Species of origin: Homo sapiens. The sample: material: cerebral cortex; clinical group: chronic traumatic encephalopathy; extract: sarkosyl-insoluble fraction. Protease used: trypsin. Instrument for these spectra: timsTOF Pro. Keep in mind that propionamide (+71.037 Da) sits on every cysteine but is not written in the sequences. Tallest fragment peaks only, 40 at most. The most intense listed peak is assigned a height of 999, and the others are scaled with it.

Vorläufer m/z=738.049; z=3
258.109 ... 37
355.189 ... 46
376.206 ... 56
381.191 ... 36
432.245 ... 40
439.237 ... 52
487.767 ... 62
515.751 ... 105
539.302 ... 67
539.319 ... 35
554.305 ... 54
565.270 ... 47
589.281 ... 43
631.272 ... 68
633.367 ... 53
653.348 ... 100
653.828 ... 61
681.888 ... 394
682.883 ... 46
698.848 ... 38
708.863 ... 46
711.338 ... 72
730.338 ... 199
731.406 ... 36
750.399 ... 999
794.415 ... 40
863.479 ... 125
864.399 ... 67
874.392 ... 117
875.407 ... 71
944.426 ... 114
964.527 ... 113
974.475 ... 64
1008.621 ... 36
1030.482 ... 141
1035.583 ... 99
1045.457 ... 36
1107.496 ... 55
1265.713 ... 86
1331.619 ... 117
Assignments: 432.245 y7(2+), 515.751 b9(2+), 539.302 y4, 565.270 b5-H2O, 589.281 b10(2+), 653.348 y5, 711.338 b6, 750.399 y6, 863.479 y7, 874.392 b7, 964.527 y8, 1030.482 b9, 1035.583 y9, 1331.619 b12-H2O
Suggested sequence: (pyro)-QDIDKQYVGFATLPNQVHR
Conf.: confident, 99%
Alternatives: none
Mods: cyclisation to pyroglutamate on the N-terminus
Monoisotopic mass: 2211.1073 Da
Intensity explained: 54%
Bond coverage: 9 of 18
Neutral mass: 2211.125 Da